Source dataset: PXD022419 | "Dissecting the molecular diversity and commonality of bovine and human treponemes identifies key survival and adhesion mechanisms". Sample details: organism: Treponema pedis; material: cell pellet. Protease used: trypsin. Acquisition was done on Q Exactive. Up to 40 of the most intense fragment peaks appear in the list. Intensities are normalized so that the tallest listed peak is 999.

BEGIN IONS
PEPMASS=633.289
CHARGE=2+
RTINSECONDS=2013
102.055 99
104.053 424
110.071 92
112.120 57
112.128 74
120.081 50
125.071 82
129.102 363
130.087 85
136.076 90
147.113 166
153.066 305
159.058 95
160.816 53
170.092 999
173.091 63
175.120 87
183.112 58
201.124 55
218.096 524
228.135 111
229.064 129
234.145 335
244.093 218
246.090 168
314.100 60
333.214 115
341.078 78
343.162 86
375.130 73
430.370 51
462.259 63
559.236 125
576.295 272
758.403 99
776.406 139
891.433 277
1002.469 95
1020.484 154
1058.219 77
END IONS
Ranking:
#1 NMEDSLNEVSK | 99%
Mods: none
Chemical formula: C50H84N14O22S
Monoisotopic mass: 1264.5605 Da
Cleavages seen: 8 of 10
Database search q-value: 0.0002
Explained peaks: a2 = 218.10 | imm. M = 104.05 | y1-H2O = 129.10 | y2 = 234.15 | y8 = 891.43 | y5 = 576.30 | NE internal = 244.09 | b2 = 246.09 | y1 = 147.11 | y9 = 1020.48 | y7 = 776.41 | b2-NH3 = 229.06 | y3 = 333.21 | LN internal = 228.14 | imm. E = 102.06 | y7-H2O = 758.40 | y9-H2O = 1002.47 | NEV internal = 343.16 | y1-NH3 = 130.09 | b3 = 375.13 | y4 = 462.26 | SL-H2O internal = 183.11 | SL internal = 201.12